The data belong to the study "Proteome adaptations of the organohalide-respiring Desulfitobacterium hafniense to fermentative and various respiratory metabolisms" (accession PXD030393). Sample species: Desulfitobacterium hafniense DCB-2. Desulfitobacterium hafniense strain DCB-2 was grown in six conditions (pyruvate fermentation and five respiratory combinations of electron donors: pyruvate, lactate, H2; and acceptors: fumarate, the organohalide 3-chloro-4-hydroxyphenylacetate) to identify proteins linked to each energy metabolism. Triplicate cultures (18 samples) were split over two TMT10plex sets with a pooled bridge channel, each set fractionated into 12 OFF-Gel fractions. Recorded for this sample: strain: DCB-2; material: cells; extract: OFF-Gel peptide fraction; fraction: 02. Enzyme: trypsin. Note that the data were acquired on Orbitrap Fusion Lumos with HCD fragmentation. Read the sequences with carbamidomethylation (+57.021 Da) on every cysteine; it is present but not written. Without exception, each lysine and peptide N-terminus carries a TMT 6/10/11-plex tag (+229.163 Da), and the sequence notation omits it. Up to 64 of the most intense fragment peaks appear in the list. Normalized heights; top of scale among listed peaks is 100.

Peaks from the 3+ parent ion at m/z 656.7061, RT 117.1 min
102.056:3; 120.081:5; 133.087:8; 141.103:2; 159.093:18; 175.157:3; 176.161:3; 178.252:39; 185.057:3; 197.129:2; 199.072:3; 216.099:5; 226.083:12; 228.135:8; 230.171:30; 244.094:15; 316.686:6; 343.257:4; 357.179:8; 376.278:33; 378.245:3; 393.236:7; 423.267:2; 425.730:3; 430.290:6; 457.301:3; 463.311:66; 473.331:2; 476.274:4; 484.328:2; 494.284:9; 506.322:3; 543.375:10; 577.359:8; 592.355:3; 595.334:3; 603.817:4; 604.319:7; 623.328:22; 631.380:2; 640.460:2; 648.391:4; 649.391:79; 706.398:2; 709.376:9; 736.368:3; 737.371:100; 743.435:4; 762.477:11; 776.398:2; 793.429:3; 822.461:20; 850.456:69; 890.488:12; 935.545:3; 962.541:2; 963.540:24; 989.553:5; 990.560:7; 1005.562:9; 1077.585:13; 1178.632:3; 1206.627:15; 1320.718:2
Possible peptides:
* YTENILNEIWSK | 0.99
PTMs: only the fixed ones
Elemental formula: C85[13C]8H144N18[15N]2O26
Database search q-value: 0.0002
Taxon: Desulfitobacterium hafniense
Neutral mass: 1967.096 Da
Order taken from the database: none
Assignments:
102.056:3 immonium E; 120.081:5 n/a; 133.087:8 n/a; 141.103:2 n/a; 159.093:18 immonium W; 175.157:3 n/a; 176.161:3 n/a; 178.252:39 n/a; 185.057:3 n/a; 197.129:2 n/a; 199.072:3 n/a; 216.099:5 internal-EN-CO; 226.083:12 internal-EN-H2O; 228.135:8 internal-NI; 230.171:30 intact tag; 244.094:15 internal-EN; 316.686:6 y3-NH3^2+; 343.257:4 n/a; 357.179:8 internal-ENI; 376.278:33 y1; 378.245:3 n/a; 393.236:7 b1; 423.267:2 n/a; 425.730:3 n/a; 430.290:6 n/a; 457.301:3 n/a; 463.311:66 y2; 473.331:2 n/a; 476.274:4 b2-H2O; 484.328:2 n/a; 494.284:9 b2; 506.322:3 n/a; 543.375:10 n/a; 577.359:8 n/a; 592.355:3 n/a; 595.334:3 a3; 603.817:4 n/a; 604.319:7 n/a; 623.328:22 b3; 631.380:2 y3-H2O; 640.460:2 n/a; 648.391:4 n/a; 649.391:79 y3; 706.398:2 n/a; 709.376:9 a4; 736.368:3 n/a; 737.371:100 b4; 743.435:4 n/a; 762.477:11 y4; 776.398:2 n/a; 793.429:3 n/a; 822.461:20 a5; 850.456:69 b5; 890.488:12 n/a; 935.545:3 a6; 962.541:2 n/a; 963.540:24 b6; 989.553:5 n/a; 990.560:7 n/a; 1005.562:9 y6; 1077.585:13 b7; 1178.632:3 a8; 1206.627:15 b8; 1320.718:2 n/a